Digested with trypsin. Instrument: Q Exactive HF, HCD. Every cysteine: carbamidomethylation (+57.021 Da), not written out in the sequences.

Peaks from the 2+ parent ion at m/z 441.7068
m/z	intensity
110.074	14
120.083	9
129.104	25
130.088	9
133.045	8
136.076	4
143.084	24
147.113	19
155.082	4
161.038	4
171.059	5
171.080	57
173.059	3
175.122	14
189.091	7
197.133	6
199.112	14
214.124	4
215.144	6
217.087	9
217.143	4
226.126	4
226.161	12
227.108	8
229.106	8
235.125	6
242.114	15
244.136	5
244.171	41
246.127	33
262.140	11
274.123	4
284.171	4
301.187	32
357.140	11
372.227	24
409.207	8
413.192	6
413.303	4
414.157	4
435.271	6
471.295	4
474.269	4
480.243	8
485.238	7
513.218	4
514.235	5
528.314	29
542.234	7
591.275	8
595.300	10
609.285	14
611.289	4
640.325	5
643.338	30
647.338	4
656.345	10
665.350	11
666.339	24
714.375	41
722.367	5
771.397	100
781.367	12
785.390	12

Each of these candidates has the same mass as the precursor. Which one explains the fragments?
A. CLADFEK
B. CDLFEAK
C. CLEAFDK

Answer: C, CLEAFDK. b and y ions with a match: 4 for A, 2 for B and 7 for C.

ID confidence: 99%
Peak annotations: 246.127 a2, 147.113 y1, 609.285 y5, 262.140 y2, 120.083 F immonium, 130.088 y1-NH3, 480.243 y4, 133.045 a1, 591.275 y5-H2O, 409.207 y3, 722.367 y6, 274.123 b2